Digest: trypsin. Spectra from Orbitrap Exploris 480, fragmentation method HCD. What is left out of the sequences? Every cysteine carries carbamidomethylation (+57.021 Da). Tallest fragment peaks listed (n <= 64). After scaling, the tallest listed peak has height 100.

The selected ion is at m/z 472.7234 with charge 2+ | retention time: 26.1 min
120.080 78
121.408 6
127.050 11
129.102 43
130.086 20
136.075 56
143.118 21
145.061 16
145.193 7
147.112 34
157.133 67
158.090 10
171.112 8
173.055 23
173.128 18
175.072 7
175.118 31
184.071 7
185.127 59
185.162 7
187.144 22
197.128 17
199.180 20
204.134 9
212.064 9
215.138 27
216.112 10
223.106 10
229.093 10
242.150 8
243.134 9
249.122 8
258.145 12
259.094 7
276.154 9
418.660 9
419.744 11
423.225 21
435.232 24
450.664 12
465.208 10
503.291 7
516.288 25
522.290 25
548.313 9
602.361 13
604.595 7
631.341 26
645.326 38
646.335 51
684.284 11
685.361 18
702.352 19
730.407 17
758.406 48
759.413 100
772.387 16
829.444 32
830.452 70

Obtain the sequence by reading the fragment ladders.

Precursor m/z 472.7234, charge 2+, neutral mass 943.432 Da.

y ions: C-terminus first, starting mass water plus a proton (19.018):
y1 147.112: +128.094 = K
y2 276.154: +129.042 = E
y3 423.225: +147.071 = F
y4 522.290: +99.065 = V
y5 685.361: +163.071 = Y
y6 772.387: +87.026 = S
Subtracting the last y ion from MH+: 172.05 = a mass that would fit D + G

These singly charged ions give only part of the sequence: <gap 172.05>SYVFEK.

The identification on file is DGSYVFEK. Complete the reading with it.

DG weighs 172.048, for the gap of 172.05.
Total: 943.429 Da calculated, 943.432 Da from the precursor.

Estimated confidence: 0.99
Matched peaks: 120.080 imm. F | 136.075 imm. Y | 129.102 y1-H2O | 147.112 y1 | 522.290 y4 | 173.055 b2 | 423.225 y3 | 130.086 y1-NH3 | 685.361 y5 | 145.061 a2 | 772.387 y6 | 258.145 y2-H2O | 276.154 y2